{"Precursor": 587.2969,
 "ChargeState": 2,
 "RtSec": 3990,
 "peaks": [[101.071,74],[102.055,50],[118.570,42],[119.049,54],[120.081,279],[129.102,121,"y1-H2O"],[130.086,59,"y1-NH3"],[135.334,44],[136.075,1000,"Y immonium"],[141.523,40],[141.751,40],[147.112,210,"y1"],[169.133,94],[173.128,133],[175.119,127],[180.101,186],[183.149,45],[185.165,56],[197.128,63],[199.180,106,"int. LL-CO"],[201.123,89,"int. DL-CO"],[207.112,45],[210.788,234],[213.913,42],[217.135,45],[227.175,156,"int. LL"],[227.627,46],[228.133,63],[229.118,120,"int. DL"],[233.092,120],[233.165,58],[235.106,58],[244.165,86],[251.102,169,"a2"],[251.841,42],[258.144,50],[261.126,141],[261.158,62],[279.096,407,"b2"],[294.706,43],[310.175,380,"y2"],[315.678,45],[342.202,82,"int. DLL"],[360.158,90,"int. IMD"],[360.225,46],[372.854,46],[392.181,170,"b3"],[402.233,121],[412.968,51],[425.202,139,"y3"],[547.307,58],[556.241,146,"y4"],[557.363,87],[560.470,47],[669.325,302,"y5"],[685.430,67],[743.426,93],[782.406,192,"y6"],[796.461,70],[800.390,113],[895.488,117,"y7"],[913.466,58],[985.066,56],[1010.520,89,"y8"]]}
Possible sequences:
#1 YDLLIMDYK [0.99]
Formula: C55H84N10O16S; Precursor error: +0.4 ppm; Bonds covered: 8 of 8; Observed mass: 1172.579 Da; Residues whose order the peaks leave open: none

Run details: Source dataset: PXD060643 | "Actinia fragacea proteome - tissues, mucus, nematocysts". The origin of the sample is Actinia fragacea. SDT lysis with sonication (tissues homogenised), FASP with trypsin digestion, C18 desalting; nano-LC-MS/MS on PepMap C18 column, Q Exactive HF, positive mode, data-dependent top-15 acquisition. Conditions of this sample: material: nematocysts; extract: SDT buffer protein extract, trypsin digest. enzyme=trypsin. The mass spectrometer was Q Exactive HF.